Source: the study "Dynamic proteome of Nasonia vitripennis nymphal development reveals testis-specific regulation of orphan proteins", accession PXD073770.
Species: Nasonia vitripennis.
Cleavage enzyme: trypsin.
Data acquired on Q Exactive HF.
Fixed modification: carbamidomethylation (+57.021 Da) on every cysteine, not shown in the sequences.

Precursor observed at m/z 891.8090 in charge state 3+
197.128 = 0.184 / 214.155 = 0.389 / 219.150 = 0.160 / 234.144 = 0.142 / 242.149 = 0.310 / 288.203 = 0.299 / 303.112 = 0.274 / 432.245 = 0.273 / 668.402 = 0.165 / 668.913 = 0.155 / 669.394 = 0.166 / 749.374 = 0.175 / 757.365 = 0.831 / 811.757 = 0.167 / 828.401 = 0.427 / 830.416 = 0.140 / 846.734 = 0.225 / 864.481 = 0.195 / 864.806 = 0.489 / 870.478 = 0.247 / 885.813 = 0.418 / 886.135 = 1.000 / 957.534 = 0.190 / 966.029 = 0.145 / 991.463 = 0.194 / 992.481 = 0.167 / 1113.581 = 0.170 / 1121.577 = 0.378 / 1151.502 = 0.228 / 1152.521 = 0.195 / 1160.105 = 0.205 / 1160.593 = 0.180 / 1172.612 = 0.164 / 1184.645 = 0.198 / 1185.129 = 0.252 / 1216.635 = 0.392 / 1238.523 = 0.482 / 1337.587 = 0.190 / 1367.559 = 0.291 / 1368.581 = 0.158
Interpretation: VGKGEVVKAPGTLVVSCYAPCPDIR selected as M+1
Confidence: high, 90%
Molecular formula: C117H194N32O35S2 | Calculated monoisotopic mass: 2671.3826 Da | Backbone bonds with an ion: 8 of 24 | Observed mass: 2672.405 Da (M+1 peak) | Order taken from the database: V1-V7, K8-V14, P20-D23, I24-R25
Marked peaks:
| m/z | ion |
|---|---|
| 288.203 | y2 |
| 757.365 | y6 |
| 828.401 | y7 |
| 991.463 | y8 |
| 1151.502 | y9 |
| 1238.523 | y10 |
| 1337.587 | y11 |
| 669.394 | b7 |
| 668.402 | b14(2+) |